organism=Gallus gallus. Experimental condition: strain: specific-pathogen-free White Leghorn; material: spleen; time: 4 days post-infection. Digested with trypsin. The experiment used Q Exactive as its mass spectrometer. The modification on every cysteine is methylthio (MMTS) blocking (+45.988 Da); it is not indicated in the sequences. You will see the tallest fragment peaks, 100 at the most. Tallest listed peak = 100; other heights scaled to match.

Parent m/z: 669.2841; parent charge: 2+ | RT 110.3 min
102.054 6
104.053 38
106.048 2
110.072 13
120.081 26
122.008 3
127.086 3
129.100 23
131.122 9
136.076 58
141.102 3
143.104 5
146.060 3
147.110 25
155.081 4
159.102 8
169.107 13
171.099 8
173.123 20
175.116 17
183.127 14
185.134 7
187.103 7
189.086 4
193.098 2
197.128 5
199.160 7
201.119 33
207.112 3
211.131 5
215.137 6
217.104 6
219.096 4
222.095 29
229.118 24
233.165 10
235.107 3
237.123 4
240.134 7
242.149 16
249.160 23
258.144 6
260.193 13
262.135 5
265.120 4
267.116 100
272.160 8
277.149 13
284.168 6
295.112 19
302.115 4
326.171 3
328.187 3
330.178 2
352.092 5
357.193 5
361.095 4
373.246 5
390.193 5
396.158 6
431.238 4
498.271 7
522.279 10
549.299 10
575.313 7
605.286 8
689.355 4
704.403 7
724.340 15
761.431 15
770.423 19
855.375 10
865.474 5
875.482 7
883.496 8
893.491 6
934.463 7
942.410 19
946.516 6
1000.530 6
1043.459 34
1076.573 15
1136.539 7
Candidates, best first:
#1 MYTSMSDCLIK - confident
Modified residues: only the fixed ones; Calculated monoisotopic mass: 1336.5535 Da; Matched intensity: 34%; Observed mass: 1336.554 Da; Residues whose order the peaks leave open: M1-Y2, S6-D7, C8-L9, I10-K11
Peak annotations:
260.193	y2
522.279	y4
724.340	y6
855.375	y7
942.410	y8
1043.459	y9
295.112	b2
396.158	b3
267.116	a2
104.053	imm(M)
136.076	imm(Y)
Likely also present: SLAMEMVLTGER, charge 2, m/z 668.83; its peaks: b3 272.160, y5 575.313, y8 934.463, y10 1136.539